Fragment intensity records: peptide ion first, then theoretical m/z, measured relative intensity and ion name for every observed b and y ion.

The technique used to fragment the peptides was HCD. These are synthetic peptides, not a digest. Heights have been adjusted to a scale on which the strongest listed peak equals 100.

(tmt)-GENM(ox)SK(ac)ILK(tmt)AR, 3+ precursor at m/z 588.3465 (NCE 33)
175.119 100 y(1)
246.156 15 y(2)
287.192 10 b(1)
302.211 7 y(3)(2+)
358.753 23 y(4)(2+)
415.295 13 y(5)(2+)
416.234 40 b(2)
467.729 10 b(6)(2+)
500.347 73 y(6)(2+)
530.277 28 b(3)
543.863 45 y(7)(2+)
603.414 19 y(3)
674.403 13 y(9)(2+)
677.313 12 b(4)
716.498 25 y(4)
759.442 20 b(9)(2+)
764.345 16 b(5)
794.960 33 b(10)(2+)
829.582 18 y(5)
934.450 14 b(6)

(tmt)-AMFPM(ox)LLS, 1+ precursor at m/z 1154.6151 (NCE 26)
301.207 12 b(1)
432.248 31 b(2)
576.306 19 y(5)
579.316 100 b(3)
676.369 4 b(4)
723.375 4 y(6)
823.404 7 b(5)
936.488 9 b(6)
1049.573 11 b(7)

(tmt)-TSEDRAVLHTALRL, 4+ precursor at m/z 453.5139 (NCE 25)
132.102 10 y(1)
287.190 10 y(5)(2+)
355.719 10 y(6)(2+)
383.912 7 y(10)(3+)
401.287 17 y(3)
409.714 3 b(5)(2+)
413.561 47 b(9)(3+)
418.250 3 b(2)
422.254 37 y(11)(3+)
447.244 23 b(10)(3+)
472.324 37 y(4)
494.767 20 b(7)(2+)
497.314 3 y(9)(2+)
547.292 27 b(3)
551.309 100 b(8)(2+)
573.372 53 y(5)
619.838 20 b(9)(2+)
662.319 3 b(4)

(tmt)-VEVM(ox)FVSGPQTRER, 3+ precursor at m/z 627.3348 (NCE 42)
175.119 61 y(1)
230.635 12 y(3)(2+)
281.159 2 y(4)(2+)
304.162 16 y(2)
329.239 40 b(1)
345.188 2 y(5)(2+)
393.714 16 y(6)(2+)
422.225 33 y(7)(2+)
458.281 95 b(2)
460.263 3 y(3)
465.741 14 y(8)(2+)
515.275 6 y(9)(2+)
557.350 100 b(3)
561.310 3 y(4)
588.810 10 y(10)(2+)
689.369 3 y(5)
704.385 26 b(4)
786.422 5 y(6)
843.443 5 y(7)
851.453 5 b(5)
853.443 2 b(13)(2+)
930.475 10 y(8)
1029.544 3 y(9)
1176.612 1 y(10)

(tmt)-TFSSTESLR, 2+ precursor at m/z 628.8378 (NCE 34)
175.119 100 y(1)
288.203 8 y(2)
331.218 41 b(1)
375.235 61 y(3)
478.286 16 b(2)
504.278 4 y(4)
565.318 15 b(3)
605.325 9 y(5)
652.350 18 b(4)
692.357 10 y(6)
753.398 22 b(5)
779.389 19 y(7)
882.441 41 b(6)
926.458 29 y(8)
969.473 32 b(7)
1082.557 12 b(8)

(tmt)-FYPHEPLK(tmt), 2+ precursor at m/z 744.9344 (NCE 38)
376.276 29 y(1)
377.239 58 b(1)
489.360 4 y(2)
540.302 48 b(2)
586.413 100 y(3)
637.355 6 b(3)
715.455 16 y(4)
774.414 11 b(4)
852.514 11 y(5)
903.456 20 b(5)
949.567 29 y(6)

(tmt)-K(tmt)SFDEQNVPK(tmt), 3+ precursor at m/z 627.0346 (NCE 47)
237.168 5 y(2)(2+)
294.218 4 b(1)(2+)
337.734 5 b(2)(2+)
376.276 39 y(1)
411.268 4 b(3)(2+)
468.781 71 b(4)(2+)
473.328 100 y(2)
533.303 22 b(5)(2+)
572.397 4 y(3)
587.428 8 b(1)
597.332 17 b(6)(2+)
654.353 9 b(7)(2+)
674.460 3 b(2)
686.440 2 y(4)
821.529 1 b(3)
936.555 11 b(4)
1065.598 4 b(5)
1193.657 1 b(6)
1307.700 2 b(7)

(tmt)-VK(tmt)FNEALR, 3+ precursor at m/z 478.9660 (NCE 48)
175.119 100 y(1)
288.203 8 y(2)
329.239 19 b(1)
343.752 22 b(2)(2+)
359.240 22 y(3)
417.286 14 b(3)(2+)
474.308 35 b(4)(2+)
488.283 5 y(4)
538.829 17 b(5)(2+)
553.830 1 y(7)(2+)
574.347 2 b(6)(2+)
602.326 4 y(5)
749.394 5 y(6)

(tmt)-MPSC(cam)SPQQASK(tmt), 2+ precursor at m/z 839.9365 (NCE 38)
361.211 100 b(1)
376.276 27 y(1)
444.261 6 y(6)(2+)
458.263 4 b(2)
463.308 35 y(2)
534.345 29 y(3)
545.295 6 b(3)
659.835 12 y(10)(2+)
662.403 17 y(4)
705.326 16 b(4)
790.462 4 y(5)
792.358 19 b(5)
887.515 51 y(6)
974.547 18 y(7)
1017.469 5 b(7)
1134.578 7 y(8)
1145.528 10 b(8)
1216.565 4 b(9)
1221.609 4 y(9)
1318.662 44 y(10)

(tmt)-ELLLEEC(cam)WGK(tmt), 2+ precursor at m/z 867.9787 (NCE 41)
359.213 100 b(1)
376.276 20 y(1)
433.297 38 y(2)
472.297 86 b(2)
585.381 73 b(3)
619.377 21 y(3)
698.465 30 b(4)
779.407 20 y(4)
827.508 26 b(5)
908.450 14 y(5)
956.550 14 b(6)
1037.492 12 y(6)
1116.581 6 b(7)
1150.576 9 y(7)
1263.661 4 y(8)
1376.745 3 y(9)

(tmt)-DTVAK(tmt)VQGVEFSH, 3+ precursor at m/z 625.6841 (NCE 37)
156.077 100 y(1)
243.109 10 y(2)
345.197 6 b(1)
390.177 3 y(3)
446.245 3 b(2)
487.308 8 b(5)(2+)
536.842 6 b(6)(2+)
600.871 10 b(7)(2+)
616.350 5 b(4)
629.382 18 b(8)(2+)
678.916 13 b(9)(2+)
743.438 20 b(10)(2+)
816.972 6 b(11)(2+)
860.488 8 b(12)(2+)

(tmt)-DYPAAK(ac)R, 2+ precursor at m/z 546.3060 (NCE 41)
175.119 48 y(1)
292.679 2 y(5)(2+)
345.197 60 b(1)
416.262 3 y(3)
487.299 4 y(4)
508.260 35 b(2)
584.352 32 y(5)
605.313 10 b(3)
676.350 33 b(4)
747.415 100 y(6)
917.493 8 b(6)